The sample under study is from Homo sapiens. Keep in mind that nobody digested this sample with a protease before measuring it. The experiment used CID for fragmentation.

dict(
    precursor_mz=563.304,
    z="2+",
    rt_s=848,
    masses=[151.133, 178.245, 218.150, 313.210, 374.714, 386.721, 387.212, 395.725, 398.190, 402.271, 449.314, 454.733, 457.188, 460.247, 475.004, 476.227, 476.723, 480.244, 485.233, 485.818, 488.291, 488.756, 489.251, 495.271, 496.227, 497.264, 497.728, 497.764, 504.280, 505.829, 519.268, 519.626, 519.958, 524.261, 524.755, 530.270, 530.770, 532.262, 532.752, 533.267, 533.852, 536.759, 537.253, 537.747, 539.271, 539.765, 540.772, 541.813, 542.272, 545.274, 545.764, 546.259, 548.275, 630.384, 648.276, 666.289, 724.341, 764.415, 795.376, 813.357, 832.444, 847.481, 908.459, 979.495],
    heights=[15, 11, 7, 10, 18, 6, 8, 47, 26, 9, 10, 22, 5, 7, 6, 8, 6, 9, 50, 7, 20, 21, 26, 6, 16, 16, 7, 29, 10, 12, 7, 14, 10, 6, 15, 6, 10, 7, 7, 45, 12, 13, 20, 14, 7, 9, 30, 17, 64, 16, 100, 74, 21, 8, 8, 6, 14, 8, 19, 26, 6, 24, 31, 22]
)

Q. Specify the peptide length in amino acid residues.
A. The peptide has 10 residues.

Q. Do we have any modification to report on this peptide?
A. Modifications to report: none.

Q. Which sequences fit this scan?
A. HRSDVEAIAK (confidence 99%)

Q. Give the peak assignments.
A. y2 at 218.15; b7(2+) at 398.19; y4 at 402.27; b8(2+) at 454.73; b4 at 496.23; y6 at 630.38; b6 at 724.34; b7 at 795.38; y8 at 832.44; b8 at 908.46; b9 at 979.50

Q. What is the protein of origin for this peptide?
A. Cytochrome b-245 chaperone 1 (CYBC1, Q9BQA9), residues 146 to 155.

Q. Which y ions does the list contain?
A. y2, y4, y6 and y8.

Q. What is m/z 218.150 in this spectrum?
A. m/z 218.150 is identified as y2, representing the last 2 residues (AK), charge 1+.